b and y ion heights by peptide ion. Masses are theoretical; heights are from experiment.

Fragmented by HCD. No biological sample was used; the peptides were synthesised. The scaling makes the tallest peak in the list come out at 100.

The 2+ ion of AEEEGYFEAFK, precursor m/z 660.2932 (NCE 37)
147.1128 27 y1
201.0870 100 b2
294.1812 43 y2
330.1296 12 b3
365.2183 44 y3
459.1722 2 b4
494.2609 28 y4
641.3293 44 y5
679.2570 4 b6
804.3926 11 y6
826.3254 2 b7
861.4141 36 y7
990.4567 14 y8
1119.4993 13 y9

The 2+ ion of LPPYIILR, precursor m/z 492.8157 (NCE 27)
175.1190 1 y1
211.1441 20 b2
387.7473 14 y6(2+)
401.2871 2 y3
436.2737 100 y7(2+)
514.3712 4 y4
677.4344 5 y5
774.4872 86 y6
871.5400 4 y7

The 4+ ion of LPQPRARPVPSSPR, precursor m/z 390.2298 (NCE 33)
175.1190 3 y1
407.2388 6 y11(3+)
446.2358 1 y4
449.9250 5 y12(3+)
482.2759 100 y13(3+)
543.2885 7 y5
610.3546 3 y11(2+)
739.4097 3 y7

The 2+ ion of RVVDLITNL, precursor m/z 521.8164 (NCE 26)
132.1019 7 y1
246.1448 27 y2
292.1818 1 b5(2+)
347.1925 20 y3
348.7238 11 b6(2+)
355.2452 3 b3
399.2476 15 b7(2+)
460.2766 1 y4
470.2722 11 b4
583.3562 61 b5
696.4403 100 b6
797.4880 43 b7
911.5309 22 b8

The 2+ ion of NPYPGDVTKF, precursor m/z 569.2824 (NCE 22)
166.0863 9 y1
212.1030 14 b2
294.1812 5 y2
375.1663 43 b3
382.2029 9 y7(2+)
395.2289 5 y3
463.7346 36 y8(2+)
486.7429 4 b9(2+)
494.2973 4 y4
512.2609 28 y9(2+)
609.3243 1 y5
644.2675 2 b6
666.3457 6 y6
743.3359 4 b7
763.3985 100 y7
844.3835 11 b8
926.4618 14 y8
972.4785 4 b9

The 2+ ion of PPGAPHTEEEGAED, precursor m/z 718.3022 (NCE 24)
134.0448 1 y1
263.0874 12 y2
323.1714 7 b4
334.1245 2 y3
391.1460 5 y4
458.7116 5 b9(2+)
520.1885 4 y5
523.2329 11 b10(2+)
551.7437 38 b11(2+)
557.2831 7 b6
587.2622 50 b12(2+)
649.2311 3 y6
651.7835 100 b13(2+)
658.3307 4 b7
669.7759 8 y13(2+)
778.2737 1 y7
787.3734 6 b8
879.3214 2 y8
916.4159 8 b9
1045.4585 10 b10
1102.4800 5 b11
1113.4331 3 y10
1173.5171 18 b12
1338.5444 2 y13

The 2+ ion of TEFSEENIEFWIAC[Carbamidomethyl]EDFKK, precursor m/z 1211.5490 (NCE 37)
147.1128 9 y1
231.0975 100 b2
275.2078 19 y2
378.1660 17 b3
422.2762 28 y3
465.1980 8 b4
537.3031 17 y4
594.2406 5 b5
666.3457 13 y5
826.3763 37 y6
837.3261 6 b7
897.4135 56 y7
950.4102 5 b8
1010.4976 25 y8
1196.5769 23 y9
1343.6453 17 y10
1472.6879 22 y11

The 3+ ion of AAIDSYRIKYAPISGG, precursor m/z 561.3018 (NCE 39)
133.0608 100 y2
143.0815 57 b2
220.0928 59 y3
256.1656 8 b3
371.1925 4 b4
430.2296 25 y5
501.2667 7 y6
591.3193 13 b10(2+)
612.8404 3 y11(2+)
626.8379 11 b11(2+)
656.3564 6 y12(2+)
675.3643 4 b12(2+)
713.8699 3 y13(2+)
770.4119 5 y14(2+)
777.3890 14 b7
890.4730 6 b8
1018.5680 8 b9
1181.6313 13 b10
1224.6736 13 y11
1252.6685 7 b11
1311.7056 6 y12

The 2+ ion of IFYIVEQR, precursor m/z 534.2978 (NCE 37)
175.1190 21 y1
261.1598 49 b2
303.1775 52 y2
424.2231 10 b3
432.2201 15 y3
531.2885 56 y4
644.3726 51 y5
807.4359 100 y6
954.5043 23 y7